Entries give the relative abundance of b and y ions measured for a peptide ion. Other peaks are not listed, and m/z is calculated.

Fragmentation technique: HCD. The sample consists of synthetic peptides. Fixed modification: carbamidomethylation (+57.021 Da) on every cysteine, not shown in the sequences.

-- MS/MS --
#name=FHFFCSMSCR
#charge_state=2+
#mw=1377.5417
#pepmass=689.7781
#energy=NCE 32
mass      height %  label
=============================
285.135   100       b2
1094.422  100       y8
947.353   52        y7
432.203   32        b3
616.244   24        y9²⁺
800.285   23        y6
175.119   20        y1
640.254   8         y5
422.182   4         y3
553.222   3         y4
579.271   2         b4
335.150   1         y2
739.302   1         b5
1231.481  1         y9

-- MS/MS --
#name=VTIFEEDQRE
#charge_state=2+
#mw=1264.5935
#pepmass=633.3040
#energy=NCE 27
mass      height %  label
=============================
952.401   100       y7
805.332   53        y6
1065.485  42        y8
676.290   25        y5
201.123   23        b2
432.220   14        y3
533.246   13        y8²⁺
1166.532  11        y9
547.247   10        y4
476.704   7         y7²⁺
314.207   4         b3
304.162   3         y2
461.276   3         b4
583.770   3         y9²⁺
559.777   2         b9²⁺
590.318   2         b5

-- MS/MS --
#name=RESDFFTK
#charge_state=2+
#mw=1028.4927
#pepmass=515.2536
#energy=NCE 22
mass      height %  label
=============================
488.210   100       b4
542.297   78        y4
782.347   69        b6
883.394   59        b7
248.160   52        y2
147.113   40        y1
635.278   28        b5
442.201   13        b7²⁺
395.229   9         y3
286.151   3         b2
391.677   3         b6²⁺
873.399   3         y7

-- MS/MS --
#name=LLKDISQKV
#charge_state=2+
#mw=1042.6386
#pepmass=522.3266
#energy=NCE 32
mass      height %  label
=============================
817.478   100       y7
409.243   66        y7²⁺
689.383   58        y6
246.181   57        y2
465.785   34        y8²⁺
461.272   28        y4
227.175   26        b2
470.297   22        b4
574.356   19        y5
930.562   19        y8
798.472   18        b7
583.381   16        b5
670.413   8         b6
118.086   5         y1
374.240   5         y3
355.270   3         b3
463.787   3         b8²⁺
926.567   2         b8

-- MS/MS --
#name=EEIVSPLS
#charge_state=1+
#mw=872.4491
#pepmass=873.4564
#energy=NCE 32
mass      height %  label
=============================
316.187   100       y3
259.092   81        b2
372.177   61        b3
403.219   56        y4
219.134   13        y2
471.245   13        b4
558.277   13        b5
655.330   5         b6

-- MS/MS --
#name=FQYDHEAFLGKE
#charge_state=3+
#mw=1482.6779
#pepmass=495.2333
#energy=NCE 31
mass      height %  label
=============================
604.772   100       b10²⁺
148.060   89        y1
333.177   70        y3
276.134   46        b2
465.738   42        y8²⁺
446.261   37        y4
593.329   24        y5
664.366   24        y6
276.155   19        y2
523.251   19        y9²⁺
668.812   16        y11²⁺
793.409   13        y7
891.363   12        b7
346.145   11        b5²⁺
410.667   11        b6²⁺
1038.432  7         b8
930.468   5         y8
446.185   4         b7²⁺
691.283   4         b5
820.326   3         b6
223.634   2         y4²⁺

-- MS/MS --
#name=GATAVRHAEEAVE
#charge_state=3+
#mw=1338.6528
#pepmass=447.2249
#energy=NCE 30
mass      height %  label
=============================
511.754   100       b10²⁺
547.273   92        b11²⁺
148.060   69        y1
447.233   34        b9²⁺
382.712   12        b8²⁺
347.193   6         b7²⁺
1093.538  6         b11
693.379   5         b7
764.416   5         b8
230.114   4         b3
556.320   4         b6
247.129   3         y2
301.151   3         b4
596.807   3         b12²⁺
1022.501  3         b10
129.066   2         b2
893.459   2         b9
400.219   1         b5

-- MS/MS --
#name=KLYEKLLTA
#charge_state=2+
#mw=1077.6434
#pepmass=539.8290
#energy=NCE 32
mass      height %  label
=============================
191.103   100       y2
534.292   74        b4
837.472   71        y7
888.555   39        b7
775.471   34        b6
242.186   26        b2
950.556   26        y8
674.408   21        y6
545.366   18        y5
662.387   18        b5
388.239   16        b6²⁺
444.781   13        b7²⁺
405.250   11        b3
495.305   11        b8²⁺
304.187   5         y3

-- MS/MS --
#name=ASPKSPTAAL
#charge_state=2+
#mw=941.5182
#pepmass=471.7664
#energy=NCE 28
mass      height %  label
=============================
392.732   100       y8²⁺
740.394   78        b8
132.102   72        y1
784.456   72        y8
203.139   56        y2
811.431   42        b9
159.076   39        b2
669.357   19        b7
370.701   10        b8²⁺
472.277   10        y5
559.309   8         y6
471.256   7         b5
687.404   5         y7
274.176   4         y3
335.182   4         b7²⁺
384.224   4         b4
406.219   3         b9²⁺
436.248   2         y9²⁺
871.488   1         y9

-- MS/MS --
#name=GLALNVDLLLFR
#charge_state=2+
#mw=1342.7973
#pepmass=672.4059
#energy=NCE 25
mass      height %  label
=============================
989.578   100       y8
776.466   82        y6
242.150   63        b3
875.535   43        y7
1102.662  25        y9
322.187   20        y2
435.271   20        y3
171.113   18        b2
1173.699  18        y10
355.234   17        b4
548.355   15        y4
661.440   13        y5
568.345   11        b6
551.835   10        y9²⁺
175.119   7         y1
469.277   7         b5
587.353   6         y10²⁺
909.540   5         b9
495.293   2         y8²⁺
796.456   2         b8
1022.624  2         b10

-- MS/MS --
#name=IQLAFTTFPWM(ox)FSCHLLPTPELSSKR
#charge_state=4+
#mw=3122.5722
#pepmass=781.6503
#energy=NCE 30
mass      height %  label
=============================
242.150   100       b2
1014.558  84        y9
1101.545  60        y18²⁺
355.234   34        b3
816.457   33        y7
734.699   24        y18³⁺
408.732   21        y7²⁺
1127.642  15        y10
175.119   14        y1
507.783   13        y9²⁺
1175.080  13        y19²⁺
426.271   11        b4
590.362   11        y5
783.722   11        y19³⁺
886.462   10        y15²⁺
959.979   8         y16²⁺
477.278   7         y4
917.505   7         y8
1225.603  7         y20²⁺
564.325   6         y10²⁺
1053.019  6         y17²⁺
573.340   5         b5
769.411   5         y13²⁺
922.503   5         b8
961.484   5         y24³⁺
719.405   4         y6
1240.726  4         y11
674.387   2         b6
1276.127  2         y21²⁺